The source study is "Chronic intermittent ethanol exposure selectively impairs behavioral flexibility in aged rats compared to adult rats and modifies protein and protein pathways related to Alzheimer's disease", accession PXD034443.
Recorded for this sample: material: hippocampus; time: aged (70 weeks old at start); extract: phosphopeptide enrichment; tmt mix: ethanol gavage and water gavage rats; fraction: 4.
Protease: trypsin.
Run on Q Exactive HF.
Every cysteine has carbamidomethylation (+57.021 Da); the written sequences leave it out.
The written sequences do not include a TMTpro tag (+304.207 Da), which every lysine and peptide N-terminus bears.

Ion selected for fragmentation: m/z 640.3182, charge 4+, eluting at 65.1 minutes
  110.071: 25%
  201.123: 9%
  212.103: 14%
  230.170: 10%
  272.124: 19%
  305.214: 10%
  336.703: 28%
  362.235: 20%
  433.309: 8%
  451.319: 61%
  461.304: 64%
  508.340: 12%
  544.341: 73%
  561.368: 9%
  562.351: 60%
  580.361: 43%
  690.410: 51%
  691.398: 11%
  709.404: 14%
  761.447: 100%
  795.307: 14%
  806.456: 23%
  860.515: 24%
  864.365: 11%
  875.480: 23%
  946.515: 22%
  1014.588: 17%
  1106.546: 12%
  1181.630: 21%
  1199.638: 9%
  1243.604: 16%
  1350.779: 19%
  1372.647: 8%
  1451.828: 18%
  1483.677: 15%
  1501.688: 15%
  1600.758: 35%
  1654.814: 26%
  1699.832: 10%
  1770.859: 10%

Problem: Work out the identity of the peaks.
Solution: 451.319 (y1 +K), 580.361 (y2 +E), 709.404 (y3 +E), 806.456 (y4 +P), 362.235 (b1 +G), 461.304 (b2 +V), 562.351 (b3 +T), 690.410 (b4 +Q), 761.447 (b5 +A), 860.515 (b6 +V), 691.398 (y3-H2O), 875.480 (y5-H3PO4), 946.515 (y6-H3PO4), 1106.546 (y7-H3PO4), 1243.604 (y8-H3PO4), 1372.647 (y9-H3PO4), 1501.688 (y10-H3PO4), 1600.758 (y11-H3PO4), 1699.832 (y12-H3PO4), 1770.859 (y13-H3PO4), 544.341 (b3-H2O), 1654.814 (b13-H3PO4), 433.309 (a2), 201.123 (int(VT)), 110.071 (imm(H)), 305.214 (tag ion)

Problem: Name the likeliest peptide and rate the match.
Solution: GVTQAVVEEHCAS(+79.97)PEEK
Confidence: 0.99